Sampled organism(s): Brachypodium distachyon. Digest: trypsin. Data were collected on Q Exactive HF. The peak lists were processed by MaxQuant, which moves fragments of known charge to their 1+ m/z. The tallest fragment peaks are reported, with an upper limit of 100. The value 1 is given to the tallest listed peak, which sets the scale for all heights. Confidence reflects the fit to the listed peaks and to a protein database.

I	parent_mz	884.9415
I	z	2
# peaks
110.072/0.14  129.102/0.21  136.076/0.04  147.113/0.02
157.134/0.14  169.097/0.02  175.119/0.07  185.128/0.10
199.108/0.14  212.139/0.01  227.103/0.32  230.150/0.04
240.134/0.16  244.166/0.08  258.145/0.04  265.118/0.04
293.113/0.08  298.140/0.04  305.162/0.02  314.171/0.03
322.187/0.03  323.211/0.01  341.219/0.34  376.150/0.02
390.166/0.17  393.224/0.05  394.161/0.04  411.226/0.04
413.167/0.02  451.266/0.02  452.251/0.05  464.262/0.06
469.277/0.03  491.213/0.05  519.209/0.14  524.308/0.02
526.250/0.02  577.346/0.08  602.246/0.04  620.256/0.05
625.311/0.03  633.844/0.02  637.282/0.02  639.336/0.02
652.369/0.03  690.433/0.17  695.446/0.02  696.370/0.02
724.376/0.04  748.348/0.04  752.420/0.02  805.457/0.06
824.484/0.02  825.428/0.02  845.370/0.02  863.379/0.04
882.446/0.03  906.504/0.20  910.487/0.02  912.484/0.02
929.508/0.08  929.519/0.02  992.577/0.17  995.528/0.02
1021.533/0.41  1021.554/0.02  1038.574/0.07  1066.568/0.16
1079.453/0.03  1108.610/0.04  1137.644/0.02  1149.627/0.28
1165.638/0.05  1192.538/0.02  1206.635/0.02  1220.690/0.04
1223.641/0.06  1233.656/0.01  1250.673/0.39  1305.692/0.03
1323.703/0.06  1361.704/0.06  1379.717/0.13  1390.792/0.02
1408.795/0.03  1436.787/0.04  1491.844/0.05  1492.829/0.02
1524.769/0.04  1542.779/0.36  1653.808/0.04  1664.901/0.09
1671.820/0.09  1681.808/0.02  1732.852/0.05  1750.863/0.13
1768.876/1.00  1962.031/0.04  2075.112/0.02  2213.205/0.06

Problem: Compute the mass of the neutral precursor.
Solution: The m/z less the proton mass (1.00728), all multiplied by 2, is 1767.868 Da.

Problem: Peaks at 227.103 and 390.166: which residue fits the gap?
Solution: Gap: 163.063 | Match: tyrosine (Y) | Residue mass: 163.063

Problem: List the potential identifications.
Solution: PEYETKDTDILAAFR
Chance of being right: 99%

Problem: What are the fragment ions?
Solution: {"136.08": "immonium Y", "157.13": "int(LA-CO)", "175.12": "y1", "185.13": "int(LA)", "199.11": "a2", "212.14": "int(TK-H2O)", "227.10": "b2", "230.15": "int(TK)", "265.12": "int(EY-CO)", "293.11": "int(EY)", "305.16": "y2-NH3", "322.19": "y2", "376.15": "int(YET-H2O)", "390.17": "b3", "393.22": "y3", "394.16": "int(YET)", "464.26": "y4", "491.21": "a4", "519.21": "b4", "577.35": "y5", "602.25": "b5-H2O", "620.26": "b5", "690.43": "y6", "748.35": "b6", "805.46": "y7", "845.37": "b7-H2O", "863.38": "b7", "906.50": "y8", "1021.53": "y9", "1079.45": "b9", "1149.63": "y10", "1192.54": "b10", "1233.66": "y11-NH3", "1250.67": "y11", "1361.70": "y12-H2O", "1379.72": "y12", "1524.77": "y13-H2O", "1542.78": "y13", "1653.81": "y14-H2O", "1671.82": "y14", "1768.88": "precursor"}

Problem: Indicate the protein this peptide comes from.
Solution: Ribulose bisphosphate carboxylase large chain (rbcL, B3TN59), residues 27 to 41; it is shared, with other genes numbering 3.

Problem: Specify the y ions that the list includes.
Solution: y1, y2, y3, y4, y5, y6, y7, y8, y9, y10, y11, y12, y13 and y14.